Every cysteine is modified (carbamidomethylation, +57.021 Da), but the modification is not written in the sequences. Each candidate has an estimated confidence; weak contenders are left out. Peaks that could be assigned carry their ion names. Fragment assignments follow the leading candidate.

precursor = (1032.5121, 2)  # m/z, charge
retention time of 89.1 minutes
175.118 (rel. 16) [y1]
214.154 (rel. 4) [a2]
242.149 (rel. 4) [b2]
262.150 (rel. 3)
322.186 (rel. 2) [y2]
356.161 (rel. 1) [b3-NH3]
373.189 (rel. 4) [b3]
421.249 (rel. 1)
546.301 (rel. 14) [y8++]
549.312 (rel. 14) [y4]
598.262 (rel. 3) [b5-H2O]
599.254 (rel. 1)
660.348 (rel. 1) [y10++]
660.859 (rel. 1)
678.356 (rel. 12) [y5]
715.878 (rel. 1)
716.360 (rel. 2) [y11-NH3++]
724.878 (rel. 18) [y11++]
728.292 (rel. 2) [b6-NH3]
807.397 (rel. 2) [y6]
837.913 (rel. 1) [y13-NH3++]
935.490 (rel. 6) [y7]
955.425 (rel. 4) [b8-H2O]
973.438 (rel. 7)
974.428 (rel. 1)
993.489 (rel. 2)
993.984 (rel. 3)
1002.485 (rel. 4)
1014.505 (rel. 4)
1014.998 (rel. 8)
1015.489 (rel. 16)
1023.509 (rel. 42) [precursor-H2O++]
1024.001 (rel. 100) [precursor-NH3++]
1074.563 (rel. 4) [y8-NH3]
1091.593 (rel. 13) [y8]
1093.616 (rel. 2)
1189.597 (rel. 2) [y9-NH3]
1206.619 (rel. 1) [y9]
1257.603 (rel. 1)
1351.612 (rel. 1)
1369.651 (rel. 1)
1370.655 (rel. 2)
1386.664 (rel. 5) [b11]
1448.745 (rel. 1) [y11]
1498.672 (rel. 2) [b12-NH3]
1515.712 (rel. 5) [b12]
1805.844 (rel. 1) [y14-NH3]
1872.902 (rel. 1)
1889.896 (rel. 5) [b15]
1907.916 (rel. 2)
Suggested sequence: QLMQDELDRKEEQVFR - very strong
Modifications: none | Calculated monoisotopic mass: 2063.0106 Da | Error: -0.5 ppm | Share of listed intensity explained: 82% | Source protein: Unconventional myosin-Va (Myo5a, Q99104) | Protein positions: 1170-1185

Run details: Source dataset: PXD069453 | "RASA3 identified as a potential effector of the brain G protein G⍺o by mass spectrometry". Source organism: Mus musculus. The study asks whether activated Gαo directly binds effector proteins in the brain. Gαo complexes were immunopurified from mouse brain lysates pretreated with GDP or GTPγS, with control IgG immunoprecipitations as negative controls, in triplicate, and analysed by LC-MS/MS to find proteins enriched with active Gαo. Recorded for this sample: material: whole brain lysate immunoprecipitate; treatment: control IgG IP; extract: gel plug in-gel tryptic digest. The digest was prepared with trypsin. Note that the data were acquired on Q Exactive Plus with HCD fragmentation.